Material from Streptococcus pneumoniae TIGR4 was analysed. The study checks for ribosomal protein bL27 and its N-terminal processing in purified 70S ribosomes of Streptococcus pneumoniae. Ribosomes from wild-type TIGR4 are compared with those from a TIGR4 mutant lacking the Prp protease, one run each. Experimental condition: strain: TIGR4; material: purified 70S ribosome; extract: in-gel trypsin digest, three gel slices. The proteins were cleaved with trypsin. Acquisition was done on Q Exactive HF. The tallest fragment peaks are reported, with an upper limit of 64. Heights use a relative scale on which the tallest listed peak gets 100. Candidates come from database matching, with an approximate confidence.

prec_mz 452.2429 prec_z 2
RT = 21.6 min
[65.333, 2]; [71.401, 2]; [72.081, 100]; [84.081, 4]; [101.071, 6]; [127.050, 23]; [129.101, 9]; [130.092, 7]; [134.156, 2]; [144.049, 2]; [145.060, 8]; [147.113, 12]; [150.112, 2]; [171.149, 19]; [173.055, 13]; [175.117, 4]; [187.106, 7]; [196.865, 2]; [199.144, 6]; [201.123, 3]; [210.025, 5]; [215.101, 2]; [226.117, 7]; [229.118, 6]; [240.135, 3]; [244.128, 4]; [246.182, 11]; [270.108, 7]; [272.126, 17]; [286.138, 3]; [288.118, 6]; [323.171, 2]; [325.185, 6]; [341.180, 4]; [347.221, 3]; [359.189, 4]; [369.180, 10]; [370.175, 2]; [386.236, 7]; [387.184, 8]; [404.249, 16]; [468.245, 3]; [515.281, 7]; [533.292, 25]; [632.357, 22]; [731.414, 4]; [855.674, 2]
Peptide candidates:
  GDVVEGTVK [99%]
Modified residues: none | Elemental formula: C38H66N10O15 | Mass error: +0.4 ppm | Share of listed intensity explained: 73% | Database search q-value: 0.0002 | Neutral mass: 902.471 Da
Fragment matches:
y1 147.113
y2 246.182
y4 404.249
y5 533.292
y6 632.357
b2 173.055
b3 272.126
y1-H2O 129.101
y4-H2O 386.236
y5-H2O 515.281
a2 145.060
a3 244.128
int(VV-CO) 171.149
int(DV-CO) 187.106
int(VV) 199.144
int(TV) 201.123
int(DV) 215.101
int(VE) 229.118
int(EGT-H2O) 270.108
int(VEG) 286.138
int(EGT) 288.118
imm V 72.081
imm K-NH3 84.081